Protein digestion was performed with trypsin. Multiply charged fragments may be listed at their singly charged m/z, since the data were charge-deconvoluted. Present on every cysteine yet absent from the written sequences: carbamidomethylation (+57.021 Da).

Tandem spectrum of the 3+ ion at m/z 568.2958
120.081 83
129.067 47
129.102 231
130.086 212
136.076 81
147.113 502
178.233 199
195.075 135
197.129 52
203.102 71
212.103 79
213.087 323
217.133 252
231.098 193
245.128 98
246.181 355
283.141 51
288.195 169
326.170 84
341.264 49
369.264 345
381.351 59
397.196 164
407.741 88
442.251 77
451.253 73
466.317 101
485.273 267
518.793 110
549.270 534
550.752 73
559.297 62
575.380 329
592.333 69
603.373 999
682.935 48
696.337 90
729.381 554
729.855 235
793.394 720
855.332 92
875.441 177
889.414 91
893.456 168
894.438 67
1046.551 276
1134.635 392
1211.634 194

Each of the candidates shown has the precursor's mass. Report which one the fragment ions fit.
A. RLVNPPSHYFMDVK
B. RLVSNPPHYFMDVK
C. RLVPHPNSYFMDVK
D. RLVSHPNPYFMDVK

C
Matched b and y fragment ions: 5 for A, 5 for B, 10 for C and 5 for D.

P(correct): 99%
Fragment matches: 120.081 [immonium F], 129.102 [y1-H2O], 130.086 [y1-NH3], 136.076 [immonium Y], 147.113 [y1], 246.181 [y2], 341.264 [a3], 369.264 [b3], 407.741 [b7++], 442.251 [b8-H2O++], 451.253 [b8++], 466.317 [b4], 550.752 [y9++], 575.380 [a5], 603.373 [b5], 889.414 [y7], 1046.551 [b9-H2O], 1211.634 [b10]